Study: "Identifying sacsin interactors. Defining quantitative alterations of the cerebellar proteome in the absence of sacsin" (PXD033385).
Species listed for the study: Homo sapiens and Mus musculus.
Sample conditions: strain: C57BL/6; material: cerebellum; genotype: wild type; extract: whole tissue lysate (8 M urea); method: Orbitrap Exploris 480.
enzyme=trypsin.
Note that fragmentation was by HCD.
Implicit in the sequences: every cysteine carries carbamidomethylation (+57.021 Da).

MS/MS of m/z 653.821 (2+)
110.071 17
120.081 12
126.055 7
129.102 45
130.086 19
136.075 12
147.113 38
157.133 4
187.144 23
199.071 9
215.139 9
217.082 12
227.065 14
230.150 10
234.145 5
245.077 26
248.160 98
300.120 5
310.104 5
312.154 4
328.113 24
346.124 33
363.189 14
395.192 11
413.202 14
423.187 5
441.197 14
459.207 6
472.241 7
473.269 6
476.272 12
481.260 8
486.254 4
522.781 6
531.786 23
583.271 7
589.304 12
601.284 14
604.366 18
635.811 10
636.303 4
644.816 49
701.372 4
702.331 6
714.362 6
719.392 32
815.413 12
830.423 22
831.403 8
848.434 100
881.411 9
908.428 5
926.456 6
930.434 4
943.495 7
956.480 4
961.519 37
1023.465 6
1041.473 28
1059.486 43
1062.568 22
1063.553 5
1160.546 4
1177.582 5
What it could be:
  EDTIEDKLDTK, very high
Modifications: none; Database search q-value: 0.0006; Protein: Syntaxin-binding protein 1 (STXBP1, P61764); Taxon: Homo sapiens; Observed mass: 1305.627 Da; Termini: one end was not made by the enzyme; Order not fixed by the main ion series: none
Interpreted peaks:
110.071 17 ?
120.081 12 ?
126.055 7 ?
129.102 45 y1-H2O+
130.086 19 y1-NH3+
136.075 12 ?
147.113 38 y1+
157.133 4 ?
187.144 23 TI-CO internal
199.071 9 ?
215.139 9 TI internal
217.082 12 a2+
227.065 14 b2-H2O+
230.150 10 y2-H2O+
234.145 5 ?
245.077 26 b2+
248.160 98 y2+
300.120 5 ?
310.104 5 ?
312.154 4 ?
328.113 24 b3-H2O+
346.124 33 b3+
363.189 14 y3+
395.192 11 ?
413.202 14 ?
423.187 5 ?
441.197 14 b4-H2O+
459.207 6 b4+
472.241 7 DKLD internal
473.269 6 ?
476.272 12 y4+
481.260 8 y8++
486.254 4 IEDK internal
522.781 6 y9-H2O++
531.786 23 y9++
583.271 7 ?
589.304 12 y10++
601.284 14 ?
604.366 18 y5+
635.811 10 ?
636.303 4 ?
644.816 49 precursor-H2O++
701.372 4 ?
702.331 6 ?
714.362 6 ?
719.392 32 y6+
815.413 12 ?
830.423 22 y7-H2O+
831.403 8 y7-NH3+
848.434 100 y7+
881.411 9 ?
908.428 5 ?
926.456 6 b8-H2O+
930.434 4 ?
943.495 7 ?
956.480 4 ?
961.519 37 y8+
1023.465 6 ?
1041.473 28 b9-H2O+
1059.486 43 b9+
1062.568 22 y9+
1063.553 5 ?
1160.546 4 ?
1177.582 5 y10+